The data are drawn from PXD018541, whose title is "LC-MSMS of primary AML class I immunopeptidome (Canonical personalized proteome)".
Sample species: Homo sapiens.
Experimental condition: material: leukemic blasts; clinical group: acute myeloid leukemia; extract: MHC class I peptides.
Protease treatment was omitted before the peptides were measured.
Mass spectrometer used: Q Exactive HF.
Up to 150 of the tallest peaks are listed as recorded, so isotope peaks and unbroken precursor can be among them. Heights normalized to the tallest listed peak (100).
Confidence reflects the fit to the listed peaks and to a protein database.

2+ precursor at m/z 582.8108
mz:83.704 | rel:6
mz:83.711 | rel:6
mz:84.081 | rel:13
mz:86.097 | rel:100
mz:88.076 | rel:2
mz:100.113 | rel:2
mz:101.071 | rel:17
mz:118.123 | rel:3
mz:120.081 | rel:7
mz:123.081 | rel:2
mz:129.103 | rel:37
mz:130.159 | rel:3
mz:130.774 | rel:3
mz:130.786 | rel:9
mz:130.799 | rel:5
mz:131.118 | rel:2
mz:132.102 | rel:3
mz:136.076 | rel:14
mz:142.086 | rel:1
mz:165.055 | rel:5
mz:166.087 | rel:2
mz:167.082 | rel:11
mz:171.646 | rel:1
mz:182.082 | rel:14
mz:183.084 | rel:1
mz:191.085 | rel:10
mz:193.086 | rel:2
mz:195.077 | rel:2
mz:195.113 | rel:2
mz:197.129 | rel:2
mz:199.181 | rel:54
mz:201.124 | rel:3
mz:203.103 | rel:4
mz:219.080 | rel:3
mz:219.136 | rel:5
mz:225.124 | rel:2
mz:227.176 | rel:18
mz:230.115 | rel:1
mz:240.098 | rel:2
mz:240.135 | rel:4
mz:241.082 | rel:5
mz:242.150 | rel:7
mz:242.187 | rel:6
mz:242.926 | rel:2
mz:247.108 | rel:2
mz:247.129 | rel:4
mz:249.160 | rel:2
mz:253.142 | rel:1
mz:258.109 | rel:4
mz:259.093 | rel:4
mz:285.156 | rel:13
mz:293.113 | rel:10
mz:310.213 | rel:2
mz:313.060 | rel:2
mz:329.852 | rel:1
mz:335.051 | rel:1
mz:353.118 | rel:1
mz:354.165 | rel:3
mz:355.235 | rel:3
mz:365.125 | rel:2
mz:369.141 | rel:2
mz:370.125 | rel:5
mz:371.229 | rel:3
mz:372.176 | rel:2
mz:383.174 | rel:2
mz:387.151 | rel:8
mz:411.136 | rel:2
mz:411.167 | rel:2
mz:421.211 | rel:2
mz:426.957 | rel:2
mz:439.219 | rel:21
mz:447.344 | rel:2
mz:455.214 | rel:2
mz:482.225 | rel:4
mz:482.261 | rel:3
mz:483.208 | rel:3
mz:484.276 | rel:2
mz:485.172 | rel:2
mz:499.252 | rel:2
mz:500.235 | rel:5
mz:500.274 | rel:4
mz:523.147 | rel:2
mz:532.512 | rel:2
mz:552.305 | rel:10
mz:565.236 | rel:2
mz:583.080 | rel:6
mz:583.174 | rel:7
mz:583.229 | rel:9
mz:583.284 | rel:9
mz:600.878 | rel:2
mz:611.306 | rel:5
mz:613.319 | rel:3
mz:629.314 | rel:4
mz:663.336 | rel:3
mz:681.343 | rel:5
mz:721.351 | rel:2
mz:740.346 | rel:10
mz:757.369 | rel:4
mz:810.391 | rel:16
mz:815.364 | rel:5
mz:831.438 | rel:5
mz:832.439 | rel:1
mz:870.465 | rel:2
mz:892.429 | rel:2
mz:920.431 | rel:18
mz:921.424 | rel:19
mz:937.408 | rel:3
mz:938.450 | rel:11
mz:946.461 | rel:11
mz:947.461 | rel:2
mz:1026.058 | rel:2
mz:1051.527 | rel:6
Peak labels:
y1: 182.082
y3: 439.219
y4: 552.305
y5: 681.343
y6: 810.391
y7: 938.450
y8: 1051.527
b2: 227.176
b3: 355.235
b4: 484.276
b5: 613.319
y2-H2O: 293.113
y3-H2O: 421.211
y5-H2O: 663.336
y7-H2O: 920.431
y7-NH3: 921.424
a2: 199.181
int QE-CO: 230.115
int QE-H2O: 240.098
int EE-H2O: 241.082
int LQ: 242.150
int IK: 242.187
int QE: 258.109
int EE: 259.093
int EEI-H2O: 354.165
int QEE-H2O: 369.141
int EIK: 371.229
int EEI: 372.176
int QEE: 387.151
int LQEE: 500.235
int EEIK: 500.274
immonium K-NH3: 84.081
immonium L/I: 86.097
immonium Q: 101.071
immonium Y: 136.076
y1 iso1: 183.084
Possible identities:
1. ILQEEIKEY [0.99]
PTMs: none
Chemical formula: C53H85N11O18
Monoisotopic mass: 1163.6074 Da
Matched intensity: 57%
Bonds covered: 7 of 8
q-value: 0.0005
Residues whose order the peaks leave open: K7-E8